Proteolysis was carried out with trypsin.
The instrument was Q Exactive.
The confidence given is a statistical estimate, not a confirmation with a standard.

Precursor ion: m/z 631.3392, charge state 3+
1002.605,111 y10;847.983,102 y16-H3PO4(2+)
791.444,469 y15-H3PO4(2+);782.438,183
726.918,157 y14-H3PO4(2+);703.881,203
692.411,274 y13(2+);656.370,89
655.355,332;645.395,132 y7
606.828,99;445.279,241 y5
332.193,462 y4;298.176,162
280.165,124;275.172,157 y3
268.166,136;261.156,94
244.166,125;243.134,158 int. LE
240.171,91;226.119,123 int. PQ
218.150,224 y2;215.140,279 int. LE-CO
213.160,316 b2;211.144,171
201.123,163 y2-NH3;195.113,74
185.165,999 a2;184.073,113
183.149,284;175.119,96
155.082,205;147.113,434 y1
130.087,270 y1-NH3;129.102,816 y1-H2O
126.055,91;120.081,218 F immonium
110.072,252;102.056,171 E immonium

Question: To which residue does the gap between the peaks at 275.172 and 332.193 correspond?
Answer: They sit 57.021 apart, and that matches glycine (G) (residue mass 57.021).

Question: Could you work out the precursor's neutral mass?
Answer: With 1.00728 as the proton mass, (m/z − 1.00728) × 3 = 1890.996 Da.

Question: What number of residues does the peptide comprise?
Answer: It contains 17 residues.

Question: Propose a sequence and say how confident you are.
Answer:
#1 VLES(ph)PQRPFLSILGGAK (99%)

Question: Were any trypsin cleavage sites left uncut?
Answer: No, none.

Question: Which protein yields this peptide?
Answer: Phosphoglycerate kinase (pgk-1, P38667), residues 200 to 216.

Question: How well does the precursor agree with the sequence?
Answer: Calculation gives m/z 631.3396, hence an error of -0.6 ppm.

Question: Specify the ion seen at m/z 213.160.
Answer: Peak m/z 213.160 -> b2: the first 2 residues (VL), charge 1+.